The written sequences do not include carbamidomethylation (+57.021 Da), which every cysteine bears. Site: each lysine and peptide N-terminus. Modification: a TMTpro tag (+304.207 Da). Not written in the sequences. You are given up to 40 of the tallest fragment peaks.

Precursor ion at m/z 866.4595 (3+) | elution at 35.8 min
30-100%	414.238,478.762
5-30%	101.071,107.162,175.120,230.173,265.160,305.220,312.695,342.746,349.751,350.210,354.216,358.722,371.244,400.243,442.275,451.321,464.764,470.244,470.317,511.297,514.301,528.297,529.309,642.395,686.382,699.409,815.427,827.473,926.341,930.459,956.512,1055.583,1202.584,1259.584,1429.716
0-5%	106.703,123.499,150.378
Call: HSLGQEVIGIGGSQDESEVPVR (99%)
Precursor mass error: +5.7 ppm
Share of listed intensity explained: 79%
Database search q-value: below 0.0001
From protein: 182 kDa tankyrase-1-binding protein (Tnks1bp1, P58871)
Protein's organism: Mus musculus
What each peak is: immonium Q at 101.07 | y1 at 175.12 | b2^2 at 265.16 | b3-H2O^2 at 312.70 | b4^2 at 350.21 | y3-NH3 at 354.22 | y3 at 371.24 | b5^2 at 414.24 | b1 at 442.28 | b6-NH3^2 at 470.24 | y4 at 470.32 | b6^2 at 478.76 | b2-H2O at 511.30 | b7^2 at 528.30 | b2 at 529.31 | b3 at 642.40 | y6 at 686.38 | b4 at 699.41 | y7 at 815.43 | b5 at 827.47 | y8 at 930.46 | b6 at 956.51 | b7 at 1055.58 | y11 at 1202.58 | y12 at 1259.58 | y14 at 1429.72

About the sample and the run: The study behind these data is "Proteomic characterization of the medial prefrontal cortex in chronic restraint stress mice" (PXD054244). The specimen is from Mus musculus. Sample conditions: material: medial prefrontal cortex. Protein cleavage by trypsin. For these measurements the instrument was Orbitrap Fusion Lumos.